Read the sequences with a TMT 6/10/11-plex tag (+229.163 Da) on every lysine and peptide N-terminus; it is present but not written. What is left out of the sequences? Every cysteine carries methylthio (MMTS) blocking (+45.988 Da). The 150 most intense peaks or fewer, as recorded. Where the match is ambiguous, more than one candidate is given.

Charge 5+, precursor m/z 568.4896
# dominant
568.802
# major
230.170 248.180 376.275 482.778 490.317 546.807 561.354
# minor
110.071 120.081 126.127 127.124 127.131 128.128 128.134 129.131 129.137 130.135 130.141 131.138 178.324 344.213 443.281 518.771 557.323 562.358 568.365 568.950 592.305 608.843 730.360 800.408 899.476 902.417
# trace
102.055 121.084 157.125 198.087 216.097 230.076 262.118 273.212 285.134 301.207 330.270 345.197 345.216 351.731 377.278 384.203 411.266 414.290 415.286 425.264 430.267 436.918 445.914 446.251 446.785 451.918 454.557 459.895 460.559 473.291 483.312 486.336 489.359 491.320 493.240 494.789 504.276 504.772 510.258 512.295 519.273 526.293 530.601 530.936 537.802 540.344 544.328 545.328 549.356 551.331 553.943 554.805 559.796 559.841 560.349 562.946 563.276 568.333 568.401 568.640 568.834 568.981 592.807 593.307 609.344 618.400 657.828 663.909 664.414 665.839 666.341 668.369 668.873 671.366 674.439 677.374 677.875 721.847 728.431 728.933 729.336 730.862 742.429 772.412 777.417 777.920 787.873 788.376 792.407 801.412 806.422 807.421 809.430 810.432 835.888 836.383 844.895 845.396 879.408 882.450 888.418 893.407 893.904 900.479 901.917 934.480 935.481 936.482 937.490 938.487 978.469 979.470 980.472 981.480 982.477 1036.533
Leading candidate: NVNNEVHFFEN(deam)NNFNTIANK (favoured); NVNNEVHFFENN(deam)NFNTIANK (outside chance)
The site of the modification is ambiguous.
Taxon: Mus musculus
Peak labels, taking the likeliest candidate:
- y3, 561.354
- y1, 376.275
- y2, 490.317
- tag ion, 230.170
- immonium F, 120.081
- immonium H, 110.071
- tag reporter, 130.135
- tag reporter, 128.134
- b6, 899.476
- b7++, 518.771
- tag reporter, 130.141
- tag reporter, 129.131
- tag reporter, 128.128
- tag reporter, 127.131
- b5, 800.408
- b1, 344.213
- tag reporter, 131.138
- tag reporter, 129.137
- tag reporter, 126.127
- b10++, 730.360
- y3 isotope, 562.358
- b2, 443.281
- b8++, 592.305
- b13++ isotope, 902.417
- b3, 557.323
- tag reporter, 127.124
- b9++, 665.839
- y2-NH3, 473.291
- b7, 1036.533
- b7++ isotope, 519.273
- b10++ isotope, 730.862
- b6 isotope, 900.479
- b11++, 787.873
- b13++, 901.917
- y3-NH3, 544.328
- immonium E, 102.055
- b12++, 844.895
- b13-NH3++, 893.407
- b13-NH3++ isotope, 893.904
- int(NT), 216.097
- b8++ isotope, 592.807
- b4, 671.366
- b5 isotope, 801.412
- b12-NH3++, 836.383
- int(NF), 262.118
- b6-NH3, 882.450
- y4, 674.439
- b12++ isotope, 845.396
- y1 isotope, 377.278
- y2 isotope, 491.320
- b9++ isotope, 666.341
- b11++ isotope, 788.376
- b7-NH3++, 510.258
- a2, 415.286
- int(NT-H2O), 198.087
- b10-NH3++, 721.847
- a5, 772.412
- int(VHF), 384.203
- int(HF), 285.134
- b1 isotope, 345.216
- b12-H2O++, 835.888
- immonium F isotope, 121.084
- b8++ 2nd isotope, 593.307
- int(N(deam)N), 230.076
- y3-NH3 isotope, 545.328

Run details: Organism: Mus musculus. Conditions of this sample: strain: C57BL/6J; material: quadriceps muscle; extract: TiO2 phosphopeptide enrichment (acetyl-lysine flow-through); sex: female; mixed groups: young, aged, aged + Corylin, pooled reference. Proteolysis was carried out with trypsin. Instrument: Orbitrap Fusion Lumos.